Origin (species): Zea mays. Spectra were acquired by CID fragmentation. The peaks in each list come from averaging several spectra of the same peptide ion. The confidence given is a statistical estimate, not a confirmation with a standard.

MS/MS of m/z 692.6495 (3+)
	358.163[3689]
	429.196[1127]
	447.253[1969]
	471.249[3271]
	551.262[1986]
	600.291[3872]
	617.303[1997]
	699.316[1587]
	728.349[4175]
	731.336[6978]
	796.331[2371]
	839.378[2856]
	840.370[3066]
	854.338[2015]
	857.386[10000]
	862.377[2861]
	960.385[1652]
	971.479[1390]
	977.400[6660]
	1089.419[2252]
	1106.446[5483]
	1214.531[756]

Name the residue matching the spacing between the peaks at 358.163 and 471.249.
The gap comes to 113.086. The residue that fits is leucine or isoleucine (L/I), residue mass 113.084.

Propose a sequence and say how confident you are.
SAAQLEQEIEDMGGHLNAY 99%

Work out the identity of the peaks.
617.303: y5
731.336: y7
862.377: y8
977.400: y9
1106.446: y10
358.163: b4
471.249: b5
600.291: b6
728.349: b7
857.386: b8
1214.531: b11
960.385: y9-NH3
1089.419: y10-NH3
839.378: b8-H2O
840.370: b8-NH3

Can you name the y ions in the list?
y5, y7, y8, y9 and y10.

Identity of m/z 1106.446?
m/z 1106.446 is due to y10, that is, the last 10 residues (EDMGGHLNAY), charge 1+.

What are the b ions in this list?
b4, b5, b6, b7, b8 and b11.